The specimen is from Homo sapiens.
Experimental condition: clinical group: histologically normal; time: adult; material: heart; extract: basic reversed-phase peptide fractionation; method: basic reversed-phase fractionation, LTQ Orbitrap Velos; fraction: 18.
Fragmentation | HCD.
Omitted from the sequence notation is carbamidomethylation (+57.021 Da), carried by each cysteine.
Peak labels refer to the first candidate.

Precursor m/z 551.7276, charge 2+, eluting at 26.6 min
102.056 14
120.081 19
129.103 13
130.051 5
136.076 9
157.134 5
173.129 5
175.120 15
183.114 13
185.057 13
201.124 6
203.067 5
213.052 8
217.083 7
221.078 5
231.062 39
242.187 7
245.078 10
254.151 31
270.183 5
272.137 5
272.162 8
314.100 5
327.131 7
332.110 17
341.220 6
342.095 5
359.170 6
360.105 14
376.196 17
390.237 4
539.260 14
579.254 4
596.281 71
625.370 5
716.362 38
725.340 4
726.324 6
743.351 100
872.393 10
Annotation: 743.351 y6 | 596.281 y5 | 231.062 b2 | 120.081 immonium F | 376.196 y3 | 332.110 a3 | 175.120 y1 | 360.105 b3 | 102.056 immonium E | 539.260 y4 | 872.393 y7 | 245.078 internal N[Deamidated]E | 136.076 immonium Y | 213.052 b2-H2O | 217.083 internal N[Deamidated]E-CO | 726.324 y6-NH3 | 359.170 y3-NH3 | 342.095 b3-H2O | 203.067 a2 | 272.137 y2-NH3 | 579.254 y5-NH3 | 725.340 y6-H2O
Best match: DN[Deamidated]EFGYSNR (0.99)
Chemical formula: C46H63N13O19; Calculated monoisotopic mass: 1101.4363 Da; Precursor error: +3.9 ppm; Explained intensity: 69%; Bond coverage: 6 of 8; Protein match: Glyceraldehyde-3-phosphate dehydrogenase (GAPDH, P04406); Measured neutral mass: 1101.441 Da